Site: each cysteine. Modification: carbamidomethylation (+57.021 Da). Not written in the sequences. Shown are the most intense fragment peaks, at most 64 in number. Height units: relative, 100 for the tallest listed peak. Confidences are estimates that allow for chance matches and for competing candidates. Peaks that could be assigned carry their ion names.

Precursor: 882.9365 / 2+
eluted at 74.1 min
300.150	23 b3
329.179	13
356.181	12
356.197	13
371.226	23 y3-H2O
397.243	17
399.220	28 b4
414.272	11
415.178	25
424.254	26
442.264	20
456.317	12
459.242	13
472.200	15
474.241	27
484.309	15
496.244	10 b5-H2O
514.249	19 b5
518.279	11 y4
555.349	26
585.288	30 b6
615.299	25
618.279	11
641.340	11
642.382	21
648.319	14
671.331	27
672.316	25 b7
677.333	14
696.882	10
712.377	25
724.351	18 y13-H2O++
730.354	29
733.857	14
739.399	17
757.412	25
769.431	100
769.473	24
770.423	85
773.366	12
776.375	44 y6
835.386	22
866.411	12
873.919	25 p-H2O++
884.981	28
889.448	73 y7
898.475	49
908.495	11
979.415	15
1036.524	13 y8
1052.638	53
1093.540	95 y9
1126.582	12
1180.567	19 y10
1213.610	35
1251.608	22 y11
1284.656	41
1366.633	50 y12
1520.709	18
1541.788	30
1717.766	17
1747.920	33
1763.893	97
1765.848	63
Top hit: ALDVDASGFIEEEELK (high, 99%)
Modified residues: none; Calculated mass: 1763.8465 Da; Mass error: +6.8 ppm; Share of listed intensity explained: 30%; Bonds covered: 9 of 15; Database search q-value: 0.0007; Order taken from the database: A1-D3, E13-K16

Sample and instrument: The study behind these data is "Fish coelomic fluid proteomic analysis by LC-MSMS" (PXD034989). The peptides result from digestion with trypsin. The mass spectrometer used for acquisition was timsTOF Pro.